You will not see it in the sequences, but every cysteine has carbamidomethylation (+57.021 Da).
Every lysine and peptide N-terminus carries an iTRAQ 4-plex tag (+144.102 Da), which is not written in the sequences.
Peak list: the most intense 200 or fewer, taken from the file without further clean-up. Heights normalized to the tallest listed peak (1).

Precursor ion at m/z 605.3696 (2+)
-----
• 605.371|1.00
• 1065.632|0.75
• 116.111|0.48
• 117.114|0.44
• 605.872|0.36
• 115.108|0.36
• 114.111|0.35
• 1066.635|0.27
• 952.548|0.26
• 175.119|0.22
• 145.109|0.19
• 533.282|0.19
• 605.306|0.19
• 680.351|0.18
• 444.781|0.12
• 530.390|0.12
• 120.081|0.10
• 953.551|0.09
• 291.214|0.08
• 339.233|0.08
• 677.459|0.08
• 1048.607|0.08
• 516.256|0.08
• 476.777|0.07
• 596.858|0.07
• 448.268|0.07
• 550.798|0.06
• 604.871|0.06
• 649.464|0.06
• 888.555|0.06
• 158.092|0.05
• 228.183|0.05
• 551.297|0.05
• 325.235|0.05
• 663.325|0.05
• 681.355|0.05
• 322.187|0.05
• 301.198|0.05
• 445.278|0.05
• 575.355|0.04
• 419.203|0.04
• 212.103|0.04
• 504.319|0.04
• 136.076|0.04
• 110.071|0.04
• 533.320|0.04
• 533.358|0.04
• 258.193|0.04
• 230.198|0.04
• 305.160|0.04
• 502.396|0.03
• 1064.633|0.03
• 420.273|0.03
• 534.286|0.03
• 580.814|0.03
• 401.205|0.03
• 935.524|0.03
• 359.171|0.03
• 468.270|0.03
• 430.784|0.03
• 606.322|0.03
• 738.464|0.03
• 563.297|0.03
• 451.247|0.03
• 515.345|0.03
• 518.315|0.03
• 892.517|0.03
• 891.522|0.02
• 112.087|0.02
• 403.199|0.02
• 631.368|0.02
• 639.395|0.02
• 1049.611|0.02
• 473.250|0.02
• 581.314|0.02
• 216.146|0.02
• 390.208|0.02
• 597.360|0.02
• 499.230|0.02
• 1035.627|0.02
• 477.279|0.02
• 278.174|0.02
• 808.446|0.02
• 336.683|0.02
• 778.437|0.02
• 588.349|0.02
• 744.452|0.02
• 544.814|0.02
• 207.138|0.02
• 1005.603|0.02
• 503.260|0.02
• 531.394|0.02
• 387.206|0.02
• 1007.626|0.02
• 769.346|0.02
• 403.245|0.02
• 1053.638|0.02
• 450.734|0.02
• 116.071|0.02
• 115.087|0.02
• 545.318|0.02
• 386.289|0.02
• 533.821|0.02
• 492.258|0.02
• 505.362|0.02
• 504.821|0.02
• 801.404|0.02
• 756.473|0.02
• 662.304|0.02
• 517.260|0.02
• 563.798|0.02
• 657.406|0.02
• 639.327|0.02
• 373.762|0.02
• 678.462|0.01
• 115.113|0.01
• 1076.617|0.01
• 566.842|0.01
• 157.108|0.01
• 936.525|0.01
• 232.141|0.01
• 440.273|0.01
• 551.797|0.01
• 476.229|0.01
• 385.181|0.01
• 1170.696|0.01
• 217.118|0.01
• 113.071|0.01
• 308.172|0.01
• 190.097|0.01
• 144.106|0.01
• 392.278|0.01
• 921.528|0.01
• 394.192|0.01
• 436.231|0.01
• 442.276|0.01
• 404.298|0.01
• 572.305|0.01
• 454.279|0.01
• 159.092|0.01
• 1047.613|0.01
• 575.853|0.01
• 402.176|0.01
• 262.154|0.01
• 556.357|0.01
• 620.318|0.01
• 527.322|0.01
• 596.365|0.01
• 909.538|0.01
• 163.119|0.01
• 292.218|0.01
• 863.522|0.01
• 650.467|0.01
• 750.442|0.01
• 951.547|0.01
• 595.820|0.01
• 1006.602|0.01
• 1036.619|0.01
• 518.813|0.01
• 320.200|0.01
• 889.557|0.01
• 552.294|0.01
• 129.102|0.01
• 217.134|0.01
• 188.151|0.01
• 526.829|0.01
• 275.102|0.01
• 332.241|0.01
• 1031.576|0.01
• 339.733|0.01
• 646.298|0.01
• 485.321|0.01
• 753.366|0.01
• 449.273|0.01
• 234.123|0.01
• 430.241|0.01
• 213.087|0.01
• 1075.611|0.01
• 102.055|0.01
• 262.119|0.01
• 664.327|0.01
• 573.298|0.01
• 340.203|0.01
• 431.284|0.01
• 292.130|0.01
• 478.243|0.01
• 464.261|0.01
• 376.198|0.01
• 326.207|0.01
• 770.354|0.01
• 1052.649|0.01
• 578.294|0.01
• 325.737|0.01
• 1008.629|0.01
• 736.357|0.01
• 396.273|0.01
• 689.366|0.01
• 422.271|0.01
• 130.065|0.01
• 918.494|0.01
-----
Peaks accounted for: 112.09 imm R-NH3, 114.11 reporter ion, 115.11 reporter ion, 115.11 reporter ion, 116.11 reporter ion, 117.11 reporter ion, 120.08 imm F, 145.11 tag ion, 157.11 y(1)-H2O, 158.09 y(1)-NH3, 175.12 y(1), 212.10 internal-PN, 230.20 a(1), 234.12 internal-NF-CO, 258.19 b(1), 262.12 internal-NF, 305.16 y(2)-NH3, 322.19 y(2), 359.17 internal-FPN, 392.28 internal-KF-CO, 419.20 y(3)-NH3, 420.27 internal-KF, 436.23 y(3), 444.78 b(5)²⁺, 476.78 y(6)²⁺, 477.28 y(6)²⁺ M+1, 502.40 a(2), 516.26 y(4)-NH3, 517.26 y(4)-NH3 M+1, 518.32 b(6)²⁺, 518.81 b(6)²⁺ M+1, 530.39 b(2), 531.39 b(2) M+1, 533.28 y(4), 596.37 precursor-H2O²⁺, 596.86 precursor-NH3²⁺, 597.36 precursor-NH3²⁺ M+1, 605.37 precursor²⁺, 605.87 precursor²⁺ M+1, 631.37 internal-KFPN, 649.46 a(3), 650.47 a(3) M+1, 663.33 y(5)-NH3, 664.33 y(5)-NH3 M+1, 677.46 b(3), 678.46 b(3) M+1, 680.35 y(5), 681.36 y(5) M+1, 888.56 b(5), 889.56 b(5) M+1, 935.52 y(6)-NH3, 936.53 y(6)-NH3 M+1, 952.55 y(6), 953.55 y(6) M+1, 1007.63 a(6), 1008.63 a(6) M+1, 1035.63 b(6)
Proposed peptide: IKFPNFR 98%
PTMs: only the fixed ones | Matched intensity: 59% | Source protein: MICOS complex subunit MIC13 (Micos13, Q8R404) | Taxon: Mus musculus

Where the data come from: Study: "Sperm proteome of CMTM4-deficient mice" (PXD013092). The sample under study is from Mus musculus. Experimental condition: material: sperm; itraq mix: Cmtm4 knockout and wild type. Proteolysis was carried out with trypsin. Run on Q Exactive.